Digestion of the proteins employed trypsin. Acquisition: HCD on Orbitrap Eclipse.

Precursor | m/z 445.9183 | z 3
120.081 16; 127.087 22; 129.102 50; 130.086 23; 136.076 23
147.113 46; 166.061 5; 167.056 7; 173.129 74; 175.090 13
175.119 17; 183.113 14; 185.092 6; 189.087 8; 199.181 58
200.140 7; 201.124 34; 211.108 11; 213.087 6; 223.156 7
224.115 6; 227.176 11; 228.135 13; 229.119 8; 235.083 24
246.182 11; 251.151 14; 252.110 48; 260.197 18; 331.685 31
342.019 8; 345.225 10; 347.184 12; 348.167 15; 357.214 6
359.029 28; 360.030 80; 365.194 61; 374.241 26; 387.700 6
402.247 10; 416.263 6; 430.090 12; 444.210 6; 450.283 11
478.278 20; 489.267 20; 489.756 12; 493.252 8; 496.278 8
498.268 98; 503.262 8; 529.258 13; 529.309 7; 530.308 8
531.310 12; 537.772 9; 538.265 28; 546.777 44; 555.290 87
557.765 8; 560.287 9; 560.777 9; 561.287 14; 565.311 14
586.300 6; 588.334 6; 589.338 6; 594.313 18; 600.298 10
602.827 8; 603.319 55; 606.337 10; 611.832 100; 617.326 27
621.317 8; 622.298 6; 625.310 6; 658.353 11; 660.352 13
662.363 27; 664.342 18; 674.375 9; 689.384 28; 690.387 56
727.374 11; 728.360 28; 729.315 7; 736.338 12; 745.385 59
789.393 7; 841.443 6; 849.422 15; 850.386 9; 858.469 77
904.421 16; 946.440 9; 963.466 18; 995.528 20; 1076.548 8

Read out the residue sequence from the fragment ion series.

A precursor at m/z 445.9183 with charge 3+ means a neutral mass of 1334.733 Da.

y ladder, read from the C-terminal end, beginning with water plus a proton (19.018):
y1 147.113: +128.095 = K
y2 260.197: +113.084 = L/I
y3 374.241: +114.044 = N
y4 489.267: +115.026 = D
y5 617.326: +128.059 = Q
y6 745.385: +128.059 = Q
y7 858.469: +113.084 = L/I
y8 995.528: +137.059 = H
Final y -> MH+: 340.21 = a gap that this step does not resolve

Here is the b series, read from the N-terminus and starting from a proton (1.007):
b2 227.176: +226.169 = a mass that would fit L/I + L/I
b4 478.278: +251.102 = a gap that may be H + N (this step gives no order)
b? 1076.548: +598.270 = a gap that this step does not resolve
MH+ less water exceeds the last b ion by 241.18, corresponding to a gap that may be K + L/I (this step gives no order)

b 227.176 plus y 995.528 differs from the neutral mass plus two protons by 114.04 = N

Putting the steps together: [226.169]NHLQQDNLK. This is not a full sequence. Read L as L or I.

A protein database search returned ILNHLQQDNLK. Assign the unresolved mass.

Gap 226.169 -> IL (226.168)
Total: 1334.731 Da calculated, 1334.733 Da from the precursor.

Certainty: very strong
Annotated peaks: y1 +K = 147.113; y2 +L = 260.197; y3 +N = 374.241; y4 +D = 489.267; y5 +Q = 617.326; y6 +Q = 745.385; y7 +L = 858.469; y8 +H = 995.528; y8++ = 498.268; y9++ +N = 555.290; y10++ +L = 611.832; b2 +IL = 227.176; b4 +NH = 478.278; b9 = 1076.548; y1-H2O = 129.102; y1-NH3 = 130.086; y3-NH3 = 357.214; y5-NH3 = 600.298; y6-H2O = 727.374; y6-NH3 = 728.360; y7-NH3 = 841.443; y8-NH3++ = 489.756; y9-NH3++ = 546.777; y10-H2O++ = 602.827; y10-NH3++ = 603.319; a2 = 199.181; a4 = 450.283; int. LN-CO = 200.140; int. HL-CO = 223.156; int. NH-CO = 224.115; int. LN = 228.135; int. HL = 251.151; int. NH = 252.110; int. LNH = 365.194; int. NHLQ = 493.252
Probably mixed in: AMEVDMEERPK (3+), giving y4 = 529.309; y5 = 658.353; y6 = 789.393; y7 = 904.421